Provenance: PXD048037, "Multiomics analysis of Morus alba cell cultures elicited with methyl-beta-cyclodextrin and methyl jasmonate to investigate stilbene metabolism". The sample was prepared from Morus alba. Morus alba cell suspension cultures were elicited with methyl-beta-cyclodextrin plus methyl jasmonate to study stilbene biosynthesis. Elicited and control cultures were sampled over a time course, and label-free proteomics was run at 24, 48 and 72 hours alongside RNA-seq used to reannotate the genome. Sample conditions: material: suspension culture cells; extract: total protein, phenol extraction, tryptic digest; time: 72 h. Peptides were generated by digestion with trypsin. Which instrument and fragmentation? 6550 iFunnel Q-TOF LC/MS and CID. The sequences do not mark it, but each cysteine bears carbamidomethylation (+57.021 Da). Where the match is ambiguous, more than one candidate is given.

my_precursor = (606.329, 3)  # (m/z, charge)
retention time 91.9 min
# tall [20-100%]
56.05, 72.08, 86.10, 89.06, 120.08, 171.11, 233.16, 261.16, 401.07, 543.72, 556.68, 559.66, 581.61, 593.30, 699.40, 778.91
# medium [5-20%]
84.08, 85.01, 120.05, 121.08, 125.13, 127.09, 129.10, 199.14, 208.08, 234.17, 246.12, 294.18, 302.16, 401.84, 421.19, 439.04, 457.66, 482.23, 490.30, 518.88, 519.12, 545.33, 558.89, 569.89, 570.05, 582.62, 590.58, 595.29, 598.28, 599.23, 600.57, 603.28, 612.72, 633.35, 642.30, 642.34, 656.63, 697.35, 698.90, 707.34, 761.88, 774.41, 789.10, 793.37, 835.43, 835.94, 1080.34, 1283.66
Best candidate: FLCLELSHVDIPVFK
Confidence: fairly confident
Modifications: only the fixed ones | Monoisotopic mass: 1815.9593 Da | Matched intensity: 41% | Bonds covered: 5 of 14 | Precursor neutral mass: 1815.965 Da | Stretches of unproven order: F1-L2, L4-I11, P12-V13
Fragment matches: imm. V 72.08 | imm. L/I 86.10 | imm. F 120.08 | imm. F M+1 121.08 | y1-H2O 129.10 | a2 233.16 | b2 261.16 | y2 294.18 | b3 421.19 | y4 490.30 | y11-H2O++ 633.35 | y12++ 698.90 | y13++ 778.91 | b14++ 835.94